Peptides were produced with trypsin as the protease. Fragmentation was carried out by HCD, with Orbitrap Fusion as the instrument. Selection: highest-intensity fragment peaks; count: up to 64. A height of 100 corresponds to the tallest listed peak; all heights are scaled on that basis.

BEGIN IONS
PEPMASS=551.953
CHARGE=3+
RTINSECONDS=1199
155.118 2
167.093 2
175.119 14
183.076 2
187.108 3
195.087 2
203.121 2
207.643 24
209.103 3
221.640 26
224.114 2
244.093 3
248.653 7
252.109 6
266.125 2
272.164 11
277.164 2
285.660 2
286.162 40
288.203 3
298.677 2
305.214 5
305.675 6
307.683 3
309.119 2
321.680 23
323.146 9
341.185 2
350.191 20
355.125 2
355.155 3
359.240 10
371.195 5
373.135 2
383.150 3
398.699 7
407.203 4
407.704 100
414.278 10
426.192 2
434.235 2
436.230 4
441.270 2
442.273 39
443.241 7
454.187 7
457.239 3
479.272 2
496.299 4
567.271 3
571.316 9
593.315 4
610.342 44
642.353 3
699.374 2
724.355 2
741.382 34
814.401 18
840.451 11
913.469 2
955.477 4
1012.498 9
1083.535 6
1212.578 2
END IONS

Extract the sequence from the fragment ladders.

The precursor's neutral mass is 1652.837 Da, given m/z 551.953 and charge 3+.

Stepping through the y ions from the C-terminus, beginning from water plus a proton (19.018):
y1 175.119: +156.101 = R
y2 288.203: +113.084 = L/I
y3 359.240: +71.037 = A
y4 496.299: +137.059 = H
y? 610.342: +114.043 = a gap consistent with N, or G + G
y? 741.382: +131.040 = M
y? 840.451: +99.069 = V
y? 955.477: +115.026 = D
y? 1012.498: +57.021 = G
y? 1083.535: +71.037 = A
y? 1212.578: +129.043 = E
Going from the last y ion to the whole peptide (MH+): 441.27 = H with the terminal +304.21

The b ions, taken from the N-terminus, build up from a proton (1.007):
b1 442.273: +441.266 = H with the terminal +304.21
b2 571.316: +129.043 = E
b3 642.353: +71.037 = A
b4 699.374: +57.021 = G
b5 814.401: +115.027 = D
b6 913.469: +99.068 = V

Putting the steps together: (+304.21)-HEAGDVM[114.043]HALR. This is not a full sequence. L stands for leucine or isoleucine, which have the same mass.

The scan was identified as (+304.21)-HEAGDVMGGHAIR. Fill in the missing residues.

114.043 = GG (calculated 114.043)
Calculated mass 1652.838 Da; observed 1652.837 Da.

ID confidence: 99%
What each peak is:
ion	m/z
y1 +R	175.12
y2 +I	288.20
y3 +A	359.24
y4 +H	496.30
y4 2+	248.65
y5 2+ +G	277.16
y6 +G	610.34
y6 2+	305.68
y7 +M	741.38
y7 2+	371.20
y8 +V	840.45
y9 +D	955.48
y10 +G	1012.50
y11 +A	1083.54
y12 +E	1212.58
b1 +(+304.21)-H	442.27
b1 2+	221.64
b2 +E	571.32
b2 2+	286.16
b3 +A	642.35
b3 2+	321.68
b4 +G	699.37
b4 2+	350.19
b5 +D	814.40
b5 2+	407.70
b6 +V	913.47
b6 2+	457.24
y4-NH3	479.27
y6-NH3	593.32
y7-NH3	724.36
b4-H2O 2+	341.19
b5-H2O 2+	398.70
a1	414.28
int GH-CO	167.09
int GH	195.09
int HA	209.10
int AGD	244.09
int GGH	252.11
int GHA	266.13
int GGHA	323.15
int EAGD	373.14
int MGGH	383.15
whole tag	305.21